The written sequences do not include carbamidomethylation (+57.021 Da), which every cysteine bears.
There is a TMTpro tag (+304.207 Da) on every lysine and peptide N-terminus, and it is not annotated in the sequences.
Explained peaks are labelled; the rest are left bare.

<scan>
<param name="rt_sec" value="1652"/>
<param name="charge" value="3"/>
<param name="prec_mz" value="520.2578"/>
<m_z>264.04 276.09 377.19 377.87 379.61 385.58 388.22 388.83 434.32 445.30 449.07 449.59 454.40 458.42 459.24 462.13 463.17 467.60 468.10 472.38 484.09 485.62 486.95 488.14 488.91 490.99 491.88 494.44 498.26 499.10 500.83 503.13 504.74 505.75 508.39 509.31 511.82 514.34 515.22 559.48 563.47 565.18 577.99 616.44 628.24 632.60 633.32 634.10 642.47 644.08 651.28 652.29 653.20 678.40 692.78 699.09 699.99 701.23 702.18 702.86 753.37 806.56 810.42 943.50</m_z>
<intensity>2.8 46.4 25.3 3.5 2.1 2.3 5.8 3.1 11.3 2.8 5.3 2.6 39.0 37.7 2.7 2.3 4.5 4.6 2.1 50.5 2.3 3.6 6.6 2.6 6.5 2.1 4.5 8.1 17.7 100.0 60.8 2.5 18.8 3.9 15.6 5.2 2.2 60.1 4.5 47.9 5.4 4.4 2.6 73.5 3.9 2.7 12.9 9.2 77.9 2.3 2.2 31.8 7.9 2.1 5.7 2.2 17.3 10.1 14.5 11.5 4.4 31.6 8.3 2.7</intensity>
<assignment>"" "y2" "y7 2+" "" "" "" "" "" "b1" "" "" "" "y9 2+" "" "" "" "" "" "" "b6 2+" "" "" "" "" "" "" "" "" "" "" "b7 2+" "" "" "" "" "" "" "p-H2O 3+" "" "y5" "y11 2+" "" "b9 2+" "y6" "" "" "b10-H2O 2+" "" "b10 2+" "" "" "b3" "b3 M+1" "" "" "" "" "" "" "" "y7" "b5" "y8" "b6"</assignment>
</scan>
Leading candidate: EMSPGHGPGETR (confidence 99%)
Modified residues: only the fixed ones
Precursor mass error: -0.9 ppm
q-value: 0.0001
Source protein: Band 4.1-like protein 2 (Epb41l2, O70318)
Organism: Mus musculus
Neutral mass: 1557.752 Da

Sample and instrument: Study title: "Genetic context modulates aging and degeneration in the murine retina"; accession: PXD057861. The sample material stems from Mus musculus. Sample details: material: retina; mixed conditions: nine mouse strains at 4, 12 and 18 months, both sexes, plus pooled carrier channel. Digestion enzyme: trypsin. The instrument in this experiment was Orbitrap Eclipse; ions were fragmented by CID. Fragments were measured at unit resolution, so match them within 0.5 m/z.